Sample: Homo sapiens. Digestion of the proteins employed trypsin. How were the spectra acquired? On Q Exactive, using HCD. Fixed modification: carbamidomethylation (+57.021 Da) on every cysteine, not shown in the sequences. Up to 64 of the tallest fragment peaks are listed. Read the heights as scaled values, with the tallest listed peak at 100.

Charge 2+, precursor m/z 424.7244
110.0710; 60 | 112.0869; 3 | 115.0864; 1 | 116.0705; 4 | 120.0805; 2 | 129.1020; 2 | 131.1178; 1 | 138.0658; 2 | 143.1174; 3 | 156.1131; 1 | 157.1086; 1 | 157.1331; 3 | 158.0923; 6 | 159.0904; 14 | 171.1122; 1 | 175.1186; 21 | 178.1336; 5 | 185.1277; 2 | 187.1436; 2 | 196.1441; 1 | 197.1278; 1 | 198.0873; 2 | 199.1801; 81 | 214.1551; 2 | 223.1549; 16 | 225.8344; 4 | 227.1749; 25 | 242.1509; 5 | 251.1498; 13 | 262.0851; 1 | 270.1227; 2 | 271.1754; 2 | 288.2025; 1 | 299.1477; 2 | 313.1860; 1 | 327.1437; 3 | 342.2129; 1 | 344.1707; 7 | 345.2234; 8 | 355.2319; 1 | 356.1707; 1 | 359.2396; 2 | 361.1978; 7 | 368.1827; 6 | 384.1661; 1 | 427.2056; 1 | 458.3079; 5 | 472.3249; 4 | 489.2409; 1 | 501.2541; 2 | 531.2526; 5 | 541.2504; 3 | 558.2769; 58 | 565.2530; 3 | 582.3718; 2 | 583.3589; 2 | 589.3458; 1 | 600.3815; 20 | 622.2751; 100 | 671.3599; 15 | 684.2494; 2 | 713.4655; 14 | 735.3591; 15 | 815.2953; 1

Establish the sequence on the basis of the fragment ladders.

With m/z 424.7244 and charge 2+, the precursor has a neutral mass of 847.434 Da.

Reading from the C-terminal end, the y series starts at water plus a proton (19.018):
y1 175.1186: +156.1008 = R
y2 361.1978: +186.0792 = W
y4 565.2530: +204.0552 = a gap consistent with G + M(+15.99)
y5 622.2751: +57.0221 = G
y6 735.3591: +113.0840 = L/I
Delta (MH+ - last y): 113.08 = L/I

The steps fix LLG(204.0552 Da)WR, where a mass stands for residues that they leave open. I and L are not distinguished.

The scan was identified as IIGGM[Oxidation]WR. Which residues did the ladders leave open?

204.0552 Da is GM[Oxidation], whose residues add up to 204.057.
The peptide's calculated mass is 847.437 Da.

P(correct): 0.99
Peak annotations: immonium R-NH3 at 112.0869, internal IG-CO at 143.1174, y1-H2O at 157.1086, y1-NH3 at 158.0923, immonium W at 159.0904, internal IG at 171.1122, y1 at 175.1186, a2 at 199.1801, b2 at 227.1749, internal GGM[Oxidation] at 262.0851, y2-NH3 at 344.1707, y2 at 361.1978, y6(2+) at 368.1827, y4-CH4SO at 501.2541, y5-CH4SO at 558.2769, y4 at 565.2530, y5 at 622.2751, y6-CH4SO at 671.3599, y6 at 735.3591